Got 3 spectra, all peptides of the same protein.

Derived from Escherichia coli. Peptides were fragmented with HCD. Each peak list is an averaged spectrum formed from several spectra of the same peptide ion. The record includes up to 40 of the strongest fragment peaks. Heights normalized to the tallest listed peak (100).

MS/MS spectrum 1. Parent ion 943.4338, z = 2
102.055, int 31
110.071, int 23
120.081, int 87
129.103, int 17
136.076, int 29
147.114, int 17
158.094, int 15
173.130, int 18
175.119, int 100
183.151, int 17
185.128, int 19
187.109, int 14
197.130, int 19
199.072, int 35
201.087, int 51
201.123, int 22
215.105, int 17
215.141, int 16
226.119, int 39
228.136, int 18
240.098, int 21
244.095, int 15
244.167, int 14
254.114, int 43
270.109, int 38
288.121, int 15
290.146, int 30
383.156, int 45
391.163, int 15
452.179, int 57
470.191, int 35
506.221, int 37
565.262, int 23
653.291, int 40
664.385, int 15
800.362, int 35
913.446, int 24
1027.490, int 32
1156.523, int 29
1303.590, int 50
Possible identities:
1. E[Glu->pyro-Glu]AAESLFENLFFSEDR	99%
Peak annotations:
immonium E: 102.06
immonium F: 120.08
y1-NH3: 158.09
int. SL-CO: 173.13
y1: 175.12
int. AE: 201.09
int. SL: 201.12
a3: 226.12
int. NL: 228.14
int. EN: 244.10
b3: 254.11
int. AES-H2O: 270.11
int. AES: 288.12
y2: 290.15
b4: 383.16
int. FEN: 391.16
b5-H2O: 452.18
b5: 470.19
y4: 506.22
b6-H2O: 565.26
y5: 653.29
y6: 800.36
y7: 913.45
y8: 1027.49
y9: 1156.52
y10: 1303.59

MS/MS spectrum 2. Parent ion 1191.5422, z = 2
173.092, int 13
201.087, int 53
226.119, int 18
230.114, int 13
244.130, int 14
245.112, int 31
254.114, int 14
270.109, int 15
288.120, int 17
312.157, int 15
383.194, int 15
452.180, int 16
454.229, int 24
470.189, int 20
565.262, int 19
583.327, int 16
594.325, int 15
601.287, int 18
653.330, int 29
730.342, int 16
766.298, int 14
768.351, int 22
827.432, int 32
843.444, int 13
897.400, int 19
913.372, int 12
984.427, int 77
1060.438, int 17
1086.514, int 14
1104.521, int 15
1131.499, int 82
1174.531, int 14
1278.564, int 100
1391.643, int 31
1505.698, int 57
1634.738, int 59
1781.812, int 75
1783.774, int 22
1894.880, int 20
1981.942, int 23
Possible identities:
1. EAAESLFENLFFSEDRYDLS	99%
Peak annotations:
a2: 173.09
b2: 201.09
a3: 244.13
b3-H2O: 254.11
int. AES-H2O: 270.11
int. AES: 288.12
b5-H2O: 470.19
b6: 601.29
y5: 653.33
b7-H2O: 730.34
y6: 768.35
y7: 897.40
y8: 984.43
b10-H2O: 1086.51
b10: 1104.52
y9: 1131.50
y10: 1278.56
y11: 1391.64
y12: 1505.70
y13: 1634.74
y14: 1781.81
y15: 1894.88
y16: 1981.94

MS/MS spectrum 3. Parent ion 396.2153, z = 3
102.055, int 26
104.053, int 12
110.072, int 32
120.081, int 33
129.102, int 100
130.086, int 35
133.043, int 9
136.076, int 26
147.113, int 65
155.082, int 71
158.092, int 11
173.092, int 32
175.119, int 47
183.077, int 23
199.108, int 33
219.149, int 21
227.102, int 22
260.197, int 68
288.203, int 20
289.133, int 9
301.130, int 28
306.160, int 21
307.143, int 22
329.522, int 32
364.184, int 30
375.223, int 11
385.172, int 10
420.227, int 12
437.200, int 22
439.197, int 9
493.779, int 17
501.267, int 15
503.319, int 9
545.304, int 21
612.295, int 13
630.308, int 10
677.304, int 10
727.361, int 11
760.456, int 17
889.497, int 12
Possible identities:
1. EAPEGTVKDIK	99%
Peak annotations:
a1: 102.06
y1-H2O: 129.10
y1-NH3: 130.09
y1: 147.11
a2: 173.09
b2-H2O: 183.08
y2: 260.20
y9^3: 329.52
y3: 375.22
int. PEGT: 385.17
y9^2: 493.78
y4: 503.32
y7: 760.46
y8: 889.50

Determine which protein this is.
DNA-directed RNA polymerase subunit beta (rpoB, P0A8V2).

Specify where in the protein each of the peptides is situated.
EAPEGTVKDIK (108-118), EAAESLFENLFFSEDR (379-394), EAAESLFENLFFSEDRYDLS (379-398).

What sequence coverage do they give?
The protein has 1342 residues and they cover 31 of them (2%).